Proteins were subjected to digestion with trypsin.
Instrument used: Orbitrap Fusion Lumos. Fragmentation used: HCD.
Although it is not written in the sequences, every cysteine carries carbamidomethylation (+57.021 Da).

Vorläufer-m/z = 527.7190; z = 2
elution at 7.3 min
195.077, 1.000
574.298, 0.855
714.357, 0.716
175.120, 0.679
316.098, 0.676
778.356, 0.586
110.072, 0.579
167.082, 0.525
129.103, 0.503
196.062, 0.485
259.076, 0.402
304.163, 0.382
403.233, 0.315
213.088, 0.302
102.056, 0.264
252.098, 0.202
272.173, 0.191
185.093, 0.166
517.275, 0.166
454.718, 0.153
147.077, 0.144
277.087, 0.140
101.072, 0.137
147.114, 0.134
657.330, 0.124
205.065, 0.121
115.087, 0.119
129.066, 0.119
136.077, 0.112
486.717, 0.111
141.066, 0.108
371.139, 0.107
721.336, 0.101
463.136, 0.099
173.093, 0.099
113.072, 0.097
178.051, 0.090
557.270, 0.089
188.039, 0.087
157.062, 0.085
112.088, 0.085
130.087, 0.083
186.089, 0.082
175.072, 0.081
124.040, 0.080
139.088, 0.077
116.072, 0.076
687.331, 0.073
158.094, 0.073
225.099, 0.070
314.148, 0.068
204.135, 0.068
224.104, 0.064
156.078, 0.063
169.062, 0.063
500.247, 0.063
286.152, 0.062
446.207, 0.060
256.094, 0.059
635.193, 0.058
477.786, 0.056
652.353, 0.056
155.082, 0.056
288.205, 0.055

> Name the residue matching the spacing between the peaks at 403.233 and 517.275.
It works out to 114.042, which fits asparagine (N) (residue mass 114.043).

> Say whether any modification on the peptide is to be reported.
Yes - oxidation on M2 and oxidation on M4.

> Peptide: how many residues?
9 amino acid residues.

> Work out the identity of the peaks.
175.120: y1 | 304.163: y2 | 403.233: y3 | 517.275: y4 | 574.298: y5 | 721.336: y6 | 778.356: y7 | 277.087: b2 | 158.094: y1-NH3 | 286.152: y2-H2O | 500.247: y4-NH3 | 557.270: y5-NH3 | 714.357: y7-CH4SO | 213.088: b2-CH4SO | 259.076: b2-H2O | 316.098: b3-H2O | 463.136: b4-H2O | 102.056: a1 | 112.088: Imm-R-NH3

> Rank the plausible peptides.
EM[+15.9949]GM[+15.9949]GNVER, confident, 99%

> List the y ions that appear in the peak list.
y1, y2, y3, y4, y5, y6 and y7.